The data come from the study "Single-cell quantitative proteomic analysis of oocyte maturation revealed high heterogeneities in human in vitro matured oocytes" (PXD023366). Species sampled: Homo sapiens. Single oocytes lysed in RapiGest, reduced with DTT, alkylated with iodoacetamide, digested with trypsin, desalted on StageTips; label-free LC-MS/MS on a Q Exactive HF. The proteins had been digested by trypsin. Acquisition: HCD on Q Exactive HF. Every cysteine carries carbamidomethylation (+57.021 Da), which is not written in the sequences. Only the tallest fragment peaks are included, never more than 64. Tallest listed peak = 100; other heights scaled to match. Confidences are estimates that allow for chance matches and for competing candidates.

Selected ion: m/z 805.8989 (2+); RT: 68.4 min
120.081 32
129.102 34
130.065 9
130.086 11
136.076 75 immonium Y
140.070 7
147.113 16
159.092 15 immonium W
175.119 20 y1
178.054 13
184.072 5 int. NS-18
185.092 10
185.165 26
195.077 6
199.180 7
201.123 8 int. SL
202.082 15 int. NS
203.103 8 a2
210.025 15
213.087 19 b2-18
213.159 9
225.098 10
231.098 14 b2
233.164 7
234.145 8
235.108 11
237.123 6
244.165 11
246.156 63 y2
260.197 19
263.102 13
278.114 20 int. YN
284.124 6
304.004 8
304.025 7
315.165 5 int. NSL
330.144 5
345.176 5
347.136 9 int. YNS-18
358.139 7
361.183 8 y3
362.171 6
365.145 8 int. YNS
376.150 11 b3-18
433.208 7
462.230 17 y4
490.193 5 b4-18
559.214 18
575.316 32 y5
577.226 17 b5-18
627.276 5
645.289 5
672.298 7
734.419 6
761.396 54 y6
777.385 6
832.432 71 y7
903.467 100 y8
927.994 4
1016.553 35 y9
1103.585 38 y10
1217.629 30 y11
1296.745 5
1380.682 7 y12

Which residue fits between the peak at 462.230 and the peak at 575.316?
Gap: 113.086 | Match: leucine or isoleucine (L/I) | Residue mass: 113.084

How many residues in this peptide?
Residues: 14.

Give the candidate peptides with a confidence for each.
ETYNSLAAWLTDAR
Estimated probability: 99%
Next best: none

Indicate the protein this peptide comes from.
Ras-related protein Rab-4B (RAB4B, P61018), residues 94 to 107.

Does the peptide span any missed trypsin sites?
No missed sites.